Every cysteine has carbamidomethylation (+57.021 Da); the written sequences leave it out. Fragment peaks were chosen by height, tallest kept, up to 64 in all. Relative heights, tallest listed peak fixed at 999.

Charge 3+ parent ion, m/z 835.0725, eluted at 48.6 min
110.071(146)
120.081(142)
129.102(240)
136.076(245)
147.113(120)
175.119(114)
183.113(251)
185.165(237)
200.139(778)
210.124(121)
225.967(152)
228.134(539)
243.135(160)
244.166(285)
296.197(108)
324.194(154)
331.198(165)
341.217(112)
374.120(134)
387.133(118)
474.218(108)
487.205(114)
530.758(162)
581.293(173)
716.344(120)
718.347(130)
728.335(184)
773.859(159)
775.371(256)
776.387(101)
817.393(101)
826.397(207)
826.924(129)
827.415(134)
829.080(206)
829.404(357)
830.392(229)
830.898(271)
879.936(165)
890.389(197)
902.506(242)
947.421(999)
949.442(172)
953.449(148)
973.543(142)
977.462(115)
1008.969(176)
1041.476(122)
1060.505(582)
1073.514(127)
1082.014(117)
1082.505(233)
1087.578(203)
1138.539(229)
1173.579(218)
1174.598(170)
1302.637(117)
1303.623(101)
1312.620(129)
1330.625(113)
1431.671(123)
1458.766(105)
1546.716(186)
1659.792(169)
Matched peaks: 147.113 y1 +K, 244.166 y2 +P, 331.198 y3 +S, 581.293 y5 +SY, 718.347 y6 +H, 775.371 y7 +G, 890.389 y8 +D, 947.421 y9 +G, 474.218 y9²⁺, 1060.505 y10 +L, 530.758 y10²⁺, 1173.579 y11 +L, 1302.637 y12 +E, 1431.671 y13 +E, 716.344 y13²⁺, 1546.716 y14 +D, 773.859 y14²⁺, 1659.792 y15 +I, 830.392 y15²⁺, 879.936 y16²⁺ +V, 953.449 y17²⁺ +M[+15.9949], 1082.014 y19²⁺ +EQ, 1138.539 y20²⁺ +I, 228.134 b2 +QV, 341.217 b3 +I, 1330.625 b11, 129.102 y1-H2O, 1008.969 y18-NH3²⁺, 210.124 b2-H2O, 324.194 b3-NH3, 728.335 b6-NH3, 826.397 b7-H2O, 1312.620 b11-H2O, 200.139 a2, 829.080 parent-H2O³⁺, 829.404 parent-NH3³⁺, 243.135 int. IE, 374.120 int. DEE, 487.205 int. IDEE, 110.071 imm. H, 136.076 imm. Y, 830.898 y15²⁺ isotope
Top candidate: QVIEQM[+15.9949]VIDEELLGDGHSYSPK
Confidence: 99%
Not ruled out: none found
PTMs: oxidation on M6 | Formula: C108H171N27O39S | Theoretical neutral mass: 2502.1948 Da | Mass error: +0.3 ppm | Matched intensity: 74% | Bonds covered: 18 of 21 | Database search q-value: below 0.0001 | Observed mass: 2502.196 Da | Order not shown by the fragments: Q1-V2, E4-Q5, S18-Y19

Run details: The sample is from Scophthalmus maximus. Experimental condition: material: liver lipid droplets; time: 48 hours post-injection; treatment: PBS injection (control). Protein digestion was performed with trypsin. The peptide ions were fragmented by HCD; the mass spectrometer was Q Exactive HF.